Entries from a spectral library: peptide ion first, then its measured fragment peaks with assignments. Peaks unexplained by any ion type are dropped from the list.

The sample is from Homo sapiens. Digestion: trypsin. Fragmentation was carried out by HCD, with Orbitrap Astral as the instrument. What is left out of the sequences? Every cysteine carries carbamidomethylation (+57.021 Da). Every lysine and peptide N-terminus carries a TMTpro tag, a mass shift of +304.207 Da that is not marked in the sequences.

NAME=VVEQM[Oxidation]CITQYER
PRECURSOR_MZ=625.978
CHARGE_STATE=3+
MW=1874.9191
(136.0756,0.34) immonium Y,
(175.1185,0.58) y1,
(339.6580,0.12) y5-H2O^2+,
(348.6674,0.11) y5^2+,
(404.2805,0.45) b1,
(450.2007,0.14) y3-NH3,
(503.3502,1.00) b2,
(595.2849,0.12) y4,
(632.3966,0.47) b3,
(696.3269,0.89) y5,
(760.4576,0.70) b4,
(809.4144,0.13) y6,
(952.4288,0.12) y7-NH3,
(969.4393,0.39) y7
$$$$
P(correct): 99%

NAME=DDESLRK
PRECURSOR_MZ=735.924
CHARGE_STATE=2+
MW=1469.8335
(112.0868,0.14) immonium R-NH3,
(305.2136,0.49) intact tag,
(420.2409,0.27) b1,
(451.3212,0.40) y1,
(459.7884,0.15) y5-H2O^2+,
(468.7944,0.58) y5^2+,
(510.7677,0.19) b6^2+,
(517.7896,0.13) y6-NH3^2+,
(526.3043,0.71) y6^2+,
(535.2673,0.64) b2,
(607.4265,0.36) y2,
(664.3134,0.12) b3,
(720.5093,0.15) y3,
(726.9171,0.22) precursor-H2O^2+,
(727.4059,1.00) precursor-NH3^2+,
(751.3411,0.24) b4,
(807.5419,0.20) y4,
(864.4330,0.27) b5,
(919.5557,0.15) y5-NH3,
(936.5761,0.99) y5,
(1020.5298,0.39) b6,
(1034.5918,0.26) y6-NH3,
(1051.6055,0.94) y6
$$$$
P(correct): 98%

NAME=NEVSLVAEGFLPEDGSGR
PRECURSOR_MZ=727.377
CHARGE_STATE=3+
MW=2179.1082
(112.0861,0.11) immonium R-NH3,
(120.0809,0.40) immonium F,
(173.0924,0.15) AE-CO internal,
(175.1177,0.17) y1,
(201.0878,0.15) AE internal,
(201.1231,0.14) SL internal,
(302.1492,0.10) y3-NH3,
(334.1379,0.09) EGF internal,
(340.1881,0.10) LPE internal,
(342.1267,0.13) PED internal,
(376.1926,0.86) y4,
(491.2197,0.45) y5,
(548.3012,0.33) b2,
(647.3657,0.16) b3,
(699.3004,0.06) y7-H2O,
(700.2843,0.21) y7-NH3,
(706.4041,0.07) a4,
(716.3879,1.00) b4-H2O,
(717.3140,1.00) y7,
(734.3990,0.30) b4,
(819.4898,0.10) a5,
(830.3923,0.16) y8,
(847.4826,0.71) b5,
(946.5532,0.10) b6,
(1017.5869,0.17) b7,
(1034.4927,0.30) y10,
(1163.5356,0.10) y11
$$$$
P(correct): 99%

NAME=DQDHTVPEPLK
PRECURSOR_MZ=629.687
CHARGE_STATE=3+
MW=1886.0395
(110.0709,0.70) immonium H,
(183.1489,0.15) PL-CO internal,
(199.1077,0.15) PE-CO internal,
(211.1434,0.07) PL internal,
(227.1028,0.33) PE internal,
(305.2151,0.09) intact tag,
(331.2314,0.29) y3^2+,
(391.6920,0.19) b4-H2O^2+,
(400.6956,0.51) b4^2+,
(420.2417,0.21) b1,
(435.2738,0.05) y5-H2O^2+,
(442.2145,0.94) b5-H2O^2+,
(442.7051,0.09) b5-NH3^2+,
(451.2192,0.49) b5^2+,
(451.3204,0.80) y1,
(500.7526,0.08) b6^2+,
(548.2966,0.05) b2,
(564.4020,0.35) y2,
(646.3052,0.07) b3-NH3,
(661.4564,1.00) y3,
(663.3260,0.68) b3,
(790.4991,0.13) y4,
(800.3884,0.07) b4,
(887.5508,0.50) y5,
(1000.5104,0.10) b6
$$$$
P(correct): 99%

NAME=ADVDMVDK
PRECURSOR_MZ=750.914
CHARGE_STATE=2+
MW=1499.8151
(305.2149,0.55) intact tag,
(376.2527,0.55) b1,
(451.3228,0.98) y1,
(491.2758,0.63) b2,
(549.3157,0.22) y2-NH3,
(562.3508,0.24) a3,
(566.3459,0.33) y2,
(705.3794,1.00) b4,
(796.4542,0.25) y4
$$$$
P(correct): 98%

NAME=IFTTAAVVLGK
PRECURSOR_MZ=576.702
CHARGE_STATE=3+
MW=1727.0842
(120.0811,0.34) immonium F,
(418.2987,0.09) b1,
(451.3165,0.07) y1,
(508.3394,1.00) y2,
(621.4249,0.66) y3,
(720.4882,0.73) y4,
(749.4540,0.12) b4-H2O,
(767.4608,0.39) b4,
(838.4985,0.92) b5,
(909.5353,0.57) b6
$$$$
P(correct): 99%